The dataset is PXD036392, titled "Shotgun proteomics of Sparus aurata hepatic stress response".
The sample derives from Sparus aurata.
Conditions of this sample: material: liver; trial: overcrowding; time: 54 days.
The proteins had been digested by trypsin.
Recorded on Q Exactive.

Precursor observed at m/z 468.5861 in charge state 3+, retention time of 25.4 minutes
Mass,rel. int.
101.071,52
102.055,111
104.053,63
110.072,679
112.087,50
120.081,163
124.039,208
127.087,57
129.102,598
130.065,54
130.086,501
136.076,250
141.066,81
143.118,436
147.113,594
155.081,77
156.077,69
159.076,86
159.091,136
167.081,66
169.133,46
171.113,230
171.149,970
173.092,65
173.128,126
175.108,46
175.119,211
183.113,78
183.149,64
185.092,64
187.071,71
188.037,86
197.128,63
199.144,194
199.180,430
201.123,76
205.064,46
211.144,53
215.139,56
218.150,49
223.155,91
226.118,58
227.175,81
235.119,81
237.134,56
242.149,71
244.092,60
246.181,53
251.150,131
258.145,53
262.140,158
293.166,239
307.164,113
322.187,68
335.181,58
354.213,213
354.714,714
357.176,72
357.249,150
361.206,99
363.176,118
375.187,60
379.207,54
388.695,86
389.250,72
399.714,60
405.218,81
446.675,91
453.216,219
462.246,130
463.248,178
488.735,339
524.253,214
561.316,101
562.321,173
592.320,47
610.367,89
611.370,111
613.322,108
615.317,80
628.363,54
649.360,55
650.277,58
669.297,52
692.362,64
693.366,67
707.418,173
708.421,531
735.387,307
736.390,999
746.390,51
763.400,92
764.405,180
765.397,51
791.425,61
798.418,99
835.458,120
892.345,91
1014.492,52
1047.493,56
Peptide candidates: {"HLQPHYEAAPLK": "secure, 99%"}
Precursor error: +0.5 ppm; Matched intensity: 30%; Bond coverage: 8 of 11; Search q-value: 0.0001; Observed mass: 1402.736 Da; Order not fixed by the main ion series: H1-L2, P4-H5, P10-L11
Peak annotations: 147.11 y1, 357.25 y3, 628.36 y6, 791.43 y7, 251.15 b2, 379.21 b3, 613.32 b5, 307.16 b5++, 388.70 b6++, 453.22 b7++, 488.74 b8++, 1047.49 b9, 524.25 b9++, 129.10 y1-H2O, 130.09 y1-NH3, 223.16 a2, 363.18 internal QPH, 669.30 internal PHYEAA, 101.07 imm(Q), 102.06 imm(E), 110.07 imm(H), 136.08 imm(Y)